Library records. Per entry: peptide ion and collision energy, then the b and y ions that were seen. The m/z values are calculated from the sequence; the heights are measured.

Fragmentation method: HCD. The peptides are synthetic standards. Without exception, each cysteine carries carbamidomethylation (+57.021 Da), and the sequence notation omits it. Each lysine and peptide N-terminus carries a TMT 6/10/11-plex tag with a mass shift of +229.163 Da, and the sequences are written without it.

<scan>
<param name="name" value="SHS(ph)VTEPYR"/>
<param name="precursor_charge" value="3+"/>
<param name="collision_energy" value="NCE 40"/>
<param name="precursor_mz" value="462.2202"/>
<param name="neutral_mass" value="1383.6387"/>
<mz>175.119 218.121 227.634 311.133 317.202 338.182 435.235 454.261 564.278 665.325 764.394</mz>
<relInt>48 9 33 13 19 12 100 21 19 49 3</relInt>
<ann>"y1" "y3(2+)" "b2(2+)" "b3(2+)" "b1" "y2" "y3" "b2" "y4" "y5" "y6"</ann>
</scan>

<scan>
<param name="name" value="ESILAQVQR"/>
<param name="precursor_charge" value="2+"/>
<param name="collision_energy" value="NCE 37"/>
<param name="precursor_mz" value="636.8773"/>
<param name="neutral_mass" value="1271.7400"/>
<mz>175.119 303.178 359.213 402.246 446.245 530.305 559.329 601.342 672.413 714.426 743.450 827.510 871.509 914.542 970.577 1098.636</mz>
<relInt>100 9 33 5 35 6 54 19 80 23 68 14 72 57 18 24</relInt>
<ann>"y1" "y2" "b1" "y3" "b2" "y4" "b3" "y5" "b4" "y6" "b5" "y7" "b6" "y8" "b7" "b8"</ann>
</scan>

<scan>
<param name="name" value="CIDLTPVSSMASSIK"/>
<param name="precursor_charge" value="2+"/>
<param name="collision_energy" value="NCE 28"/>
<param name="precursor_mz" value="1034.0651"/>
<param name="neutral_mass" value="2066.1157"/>
<mz>376.276 390.201 489.360 503.285 576.392 618.312 663.424 731.396 734.461 832.444 952.534 1028.565 1039.566 1235.687 1336.734 1449.818</mz>
<relInt>69 33 16 20 15 92 15 43 16 100 10 18 14 66 14 17</relInt>
<ann>"y1" "b1" "y2" "b2" "y3" "b3" "y4" "b4" "y5" "b5" "y7" "b7" "y8" "y10" "y11" "y12"</ann>
</scan>

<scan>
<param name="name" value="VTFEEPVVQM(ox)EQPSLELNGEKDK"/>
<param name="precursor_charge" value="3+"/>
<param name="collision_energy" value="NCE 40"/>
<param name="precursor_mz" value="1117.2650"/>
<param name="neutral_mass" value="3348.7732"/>
<mz>329.239 376.276 430.286 491.303 577.355 631.379 706.397 835.440 844.485 848.561 932.493 1031.561 1034.625 1130.630 1148.668 1258.688 1261.752 1390.794 1503.878 1687.963</mz>
<relInt>30 37 18 10 12 6 42 100 20 9 22 49 17 33 13 9 12 5 5 10</relInt>
<ann>"b1" "y1" "b2" "y2" "b3" "y7(2+)" "b4" "b5" "y11(2+)" "y3" "b6" "b7" "y5" "b8" "y6" "b9" "y7" "y8" "y9" "y11"</ann>
</scan>

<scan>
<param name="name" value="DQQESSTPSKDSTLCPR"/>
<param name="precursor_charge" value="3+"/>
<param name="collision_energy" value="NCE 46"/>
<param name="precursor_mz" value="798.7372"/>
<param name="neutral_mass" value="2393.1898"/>
<mz>175.119 272.172 345.197 432.202 473.256 545.286 601.314 646.334 695.372 730.357 733.366 817.389 831.423 848.393 904.421 1005.469 1205.651 1389.736</mz>
<relInt>25 36 100 15 49 10 48 8 7 37 92 21 10 12 15 9 3 6</relInt>
<ann>"y1" "y2" "b1" "y3" "b2" "y4" "b3" "y5" "y10(2+)" "b4" "y6" "b5" "b11(2+)" "y7" "b6" "b7" "y8" "y10"</ann>
</scan>

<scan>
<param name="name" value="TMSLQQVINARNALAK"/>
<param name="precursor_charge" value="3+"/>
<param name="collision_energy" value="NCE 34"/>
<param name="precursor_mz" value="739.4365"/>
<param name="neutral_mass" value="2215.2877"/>
<mz>331.218 376.276 447.313 462.258 486.811 549.290 560.397 600.375 631.434 649.909 662.374 713.938 736.416 745.477 777.968 790.433 793.438 834.510 878.026 885.498 918.492 921.017 943.546 1017.560 1130.644 1199.742 1244.687 1554.928</mz>
<relInt>24 100 33 17 7 26 21 7 17 7 36 10 14 24 17 31 5 12 17 14 29 12 29 21 14 10 7 5</relInt>
<ann>"b1" "y1" "y2" "b2" "y7(2+)" "b3" "y3" "y9(2+)" "y4" "y10(2+)" "b4" "y11(2+)" "b11(2+)" "y5" "y12(2+)" "b5" "b12(2+)" "y13(2+)" "y14(2+)" "b14(2+)" "b6" "b15(2+)" "y15(2+)" "b7" "b8" "y9" "b9" "y12"</ann>
</scan>

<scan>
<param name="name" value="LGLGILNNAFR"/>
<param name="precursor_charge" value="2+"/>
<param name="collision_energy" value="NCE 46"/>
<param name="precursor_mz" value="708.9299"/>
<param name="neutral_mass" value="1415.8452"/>
<mz>175.119 322.187 343.254 393.224 400.276 507.267 513.360 570.381 621.310 683.465 734.394 796.549 847.478 904.500 910.592 1017.584 1024.635 1074.605</mz>
<relInt>65 10 32 13 43 9 25 100 7 54 6 15 2 8 9 2 3 11</relInt>
<ann>"y1" "y2" "b1" "y3" "b2" "y4" "b3" "b4" "y5" "b5" "y6" "b6" "y7" "y8" "b7" "y9" "b8" "y10"</ann>
</scan>

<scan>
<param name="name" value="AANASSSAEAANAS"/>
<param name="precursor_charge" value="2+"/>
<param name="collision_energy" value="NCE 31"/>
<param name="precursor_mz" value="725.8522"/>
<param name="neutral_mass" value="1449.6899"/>
<mz>177.087 291.130 301.207 372.244 486.287 557.324 644.357 731.389 818.421 889.458 1018.500 1089.537 1160.574</mz>
<relInt>8 25 6 8 17 39 61 61 58 67 100 61 56</relInt>
<ann>"y2" "y3" "b1" "b2" "b3" "b4" "b5" "b6" "b7" "b8" "b9" "b10" "b11"</ann>
</scan>

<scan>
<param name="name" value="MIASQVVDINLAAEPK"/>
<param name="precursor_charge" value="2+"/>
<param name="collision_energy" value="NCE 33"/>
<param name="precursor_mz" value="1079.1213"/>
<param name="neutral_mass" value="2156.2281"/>
<mz>361.211 376.276 473.328 474.295 545.332 602.371 632.364 673.408 744.445 760.422 857.529 859.491 958.559 971.572 1073.586 1084.656 1186.670 1199.683 1298.752 1300.713 1397.820 1413.797 1484.834 1555.872 1612.911 1683.948 1684.914</mz>
<relInt>19 5 100 15 15 12 11 15 11 21 7 25 15 12 27 8 11 7 10 10 4 5 7 5 3 4 8</relInt>
<ann>"b1" "y1" "y2" "b2" "b3" "y3" "b4" "y4" "y5" "b5" "y6" "b6" "b7" "y7" "b8" "y8" "b9" "y9" "y10" "b10" "y11" "b11" "b12" "b13" "y13" "y14" "b14"</ann>
</scan>

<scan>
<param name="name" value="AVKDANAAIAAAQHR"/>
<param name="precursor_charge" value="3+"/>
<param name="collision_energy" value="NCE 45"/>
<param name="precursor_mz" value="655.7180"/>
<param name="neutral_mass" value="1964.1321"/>
<mz>175.119 301.207 312.178 379.270 400.276 436.784 440.236 472.302 511.274 529.324 564.843 582.311 600.361 653.348 656.903 692.422 727.940 766.432 837.469 872.561 896.018 908.506 943.598 1022.549 1093.586 1128.678 1199.715 1208.613</mz>
<relInt>100 72 14 7 16 74 8 9 12 58 45 12 59 27 22 17 6 13 11 7 4 7 4 5 18 4 4 6</relInt>
<ann>"y1" "b1" "y2" "b3(2+)" "b2" "b4(2+)" "y3" "b5(2+)" "y4" "b6(2+)" "b7(2+)" "y5" "b8(2+)" "y6" "b9(2+)" "b10(2+)" "b11(2+)" "y7" "y8" "b4" "b14(2+)" "y9" "b5" "y10" "y11" "b7" "b8" "y12"</ann>
</scan>

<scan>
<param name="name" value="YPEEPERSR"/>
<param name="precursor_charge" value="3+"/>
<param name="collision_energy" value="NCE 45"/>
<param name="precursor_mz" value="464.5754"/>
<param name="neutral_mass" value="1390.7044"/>
<mz>175.119 209.630 262.151 274.151 322.677 387.199 393.234 418.252 451.720 490.286 500.246 547.295 609.304 619.329 644.347 748.371 773.390 902.433 999.485</mz>
<relInt>24 10 20 2 33 7 100 3 2 5 15 1 3 20 7 4 2 2 2</relInt>
<ann>"y1" "y3(2+)" "y2" "y4(2+)" "y5(2+)" "y6(2+)" "b1" "y3" "y7(2+)" "b2" "y8(2+)" "y4" "b8(2+)" "b3" "y5" "b4" "y6" "y7" "y8"</ann>
</scan>

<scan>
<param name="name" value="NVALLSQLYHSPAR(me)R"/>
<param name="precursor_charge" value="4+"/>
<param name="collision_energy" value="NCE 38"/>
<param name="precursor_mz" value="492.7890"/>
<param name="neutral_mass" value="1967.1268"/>
<mz>175.119 246.477 300.682 344.213 369.212 381.212 443.282 450.744 507.286 513.326 514.319 571.315 614.831 627.403 671.373 727.915 728.411 737.417 740.487 827.519</mz>
<relInt>17 1 4 23 12 1 61 20 25 9 100 16 82 71 36 13 10 3 8 2</relInt>
<ann>"y1" "y6(3+)" "y5(2+)" "b1" "y6(2+)" "y9(3+)" "b2" "y7(2+)" "y8(2+)" "y4" "b3" "y9(2+)" "y10(2+)" "b4" "y11(2+)" "y12(2+)" "b11(2+)" "y6" "b5" "b6"</ann>
</scan>